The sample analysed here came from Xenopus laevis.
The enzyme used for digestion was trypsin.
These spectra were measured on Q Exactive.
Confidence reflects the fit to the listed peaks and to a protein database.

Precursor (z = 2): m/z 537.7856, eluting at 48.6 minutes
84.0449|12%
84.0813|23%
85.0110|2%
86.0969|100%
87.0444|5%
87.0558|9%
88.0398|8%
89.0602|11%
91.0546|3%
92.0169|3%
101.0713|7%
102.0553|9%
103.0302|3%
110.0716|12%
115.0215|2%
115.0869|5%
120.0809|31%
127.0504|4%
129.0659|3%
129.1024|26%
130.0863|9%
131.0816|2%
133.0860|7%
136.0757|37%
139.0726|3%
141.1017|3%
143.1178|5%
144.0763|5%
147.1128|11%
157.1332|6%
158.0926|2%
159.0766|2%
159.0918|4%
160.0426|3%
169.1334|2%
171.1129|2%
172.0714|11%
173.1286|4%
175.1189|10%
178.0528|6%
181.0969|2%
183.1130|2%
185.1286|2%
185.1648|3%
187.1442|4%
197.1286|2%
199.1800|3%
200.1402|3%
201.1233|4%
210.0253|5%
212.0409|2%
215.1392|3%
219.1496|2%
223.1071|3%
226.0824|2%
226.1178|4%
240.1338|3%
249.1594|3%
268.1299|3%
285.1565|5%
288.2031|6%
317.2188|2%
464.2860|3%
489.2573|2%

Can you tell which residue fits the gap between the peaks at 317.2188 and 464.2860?
Gap: 147.0672 | Match: phenylalanine (F) | Residue mass: 147.0684

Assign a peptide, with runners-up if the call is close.
NGLYYFGIK (0.95)

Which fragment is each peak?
[(86.0969, "imm L/I"), (136.0757, "imm Y"), (120.0809, "imm F"), (129.1024, "y(1)-H2O"), (84.0813, "imm K-NH3"), (172.0714, "b(2)"), (147.1128, "y(1)"), (130.0863, "y(1)-NH3"), (87.0558, "a(1)"), (285.1565, "b(3)"), (143.1178, "internal GL-CO"), (144.0763, "a(2)"), (268.1299, "b(3)-NH3"), (464.2860, "y(4)"), (171.1129, "internal GL"), (317.2188, "y(3)")]

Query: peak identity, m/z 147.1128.
m/z 147.1128 is identified as y(1), representing the last residue (K), charge 1+.

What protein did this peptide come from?
Uncharacterized protein LOC108701277 isoform X1 (LOC108701277, A0A8J1LSS7), residues 155 to 163 (shared; other genes: 2).

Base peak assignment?
m/z 86.0969 is identified as imm L/I, representing the immonium ion of leucine or isoleucine.

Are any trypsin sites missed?
None were missed.